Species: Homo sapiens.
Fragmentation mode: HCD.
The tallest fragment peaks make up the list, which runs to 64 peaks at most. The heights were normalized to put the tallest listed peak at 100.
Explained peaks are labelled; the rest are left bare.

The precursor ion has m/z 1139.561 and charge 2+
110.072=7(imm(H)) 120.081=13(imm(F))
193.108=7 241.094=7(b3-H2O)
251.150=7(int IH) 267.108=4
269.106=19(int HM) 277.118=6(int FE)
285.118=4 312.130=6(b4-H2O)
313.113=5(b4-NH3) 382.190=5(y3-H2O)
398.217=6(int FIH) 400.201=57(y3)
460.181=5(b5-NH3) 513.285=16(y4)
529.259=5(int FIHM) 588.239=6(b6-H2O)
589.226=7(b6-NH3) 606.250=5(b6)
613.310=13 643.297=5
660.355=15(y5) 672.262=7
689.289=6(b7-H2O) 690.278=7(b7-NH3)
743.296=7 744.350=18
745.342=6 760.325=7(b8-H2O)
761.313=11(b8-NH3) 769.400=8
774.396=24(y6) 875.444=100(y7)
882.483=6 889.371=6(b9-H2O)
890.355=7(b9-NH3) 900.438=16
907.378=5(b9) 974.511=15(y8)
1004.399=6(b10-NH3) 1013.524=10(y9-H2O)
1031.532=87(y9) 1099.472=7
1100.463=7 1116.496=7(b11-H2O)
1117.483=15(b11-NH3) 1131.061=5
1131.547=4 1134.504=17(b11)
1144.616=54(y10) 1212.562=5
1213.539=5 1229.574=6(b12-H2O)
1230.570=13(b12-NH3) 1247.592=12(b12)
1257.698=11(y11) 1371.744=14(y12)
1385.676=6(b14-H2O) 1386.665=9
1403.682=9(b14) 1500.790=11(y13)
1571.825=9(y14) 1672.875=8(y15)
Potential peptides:
1. GNSAFETAENILGVTNFIHML (99%)
Elemental formula: C101H156N26O32S
Cleavages seen: 13 of 20
Protein match: FAD-dependent oxidoreductase domain-containing protein 2 (FOXRED2, Q8IWF2)
Location: 222-242
Precursor neutral mass: 2277.107 Da